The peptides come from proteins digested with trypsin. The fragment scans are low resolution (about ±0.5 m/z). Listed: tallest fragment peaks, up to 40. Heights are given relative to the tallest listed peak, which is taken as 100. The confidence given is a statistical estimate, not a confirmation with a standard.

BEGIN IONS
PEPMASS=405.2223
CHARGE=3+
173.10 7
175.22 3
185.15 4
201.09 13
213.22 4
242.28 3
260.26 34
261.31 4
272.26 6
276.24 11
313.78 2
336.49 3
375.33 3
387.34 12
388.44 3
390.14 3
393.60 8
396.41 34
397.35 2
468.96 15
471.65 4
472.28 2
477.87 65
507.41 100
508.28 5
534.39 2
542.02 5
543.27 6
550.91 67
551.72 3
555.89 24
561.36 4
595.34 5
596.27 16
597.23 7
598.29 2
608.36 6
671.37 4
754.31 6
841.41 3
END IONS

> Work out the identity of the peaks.
a2 (173.10); b2 (201.09); y2-H2O (242.28); y2 (260.26); y3 (375.33); b9-H2O++ (468.96); b9++ (477.87); y9++ (507.41); b10++ (534.39); y5 (543.27); y10++ (550.91); b6 (671.37)

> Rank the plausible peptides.
LSAERNPADLK (99%)

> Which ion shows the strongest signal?
That peak, m/z 507.41, is y9++: the last 9 residues (AERNPADLK), charge 2+.

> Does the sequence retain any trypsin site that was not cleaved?
Yes, 1; the enzyme did not cut after R5.

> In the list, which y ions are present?
y2, y3, y5, y9 and y10.

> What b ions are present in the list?
b2, b6, b9 and b10.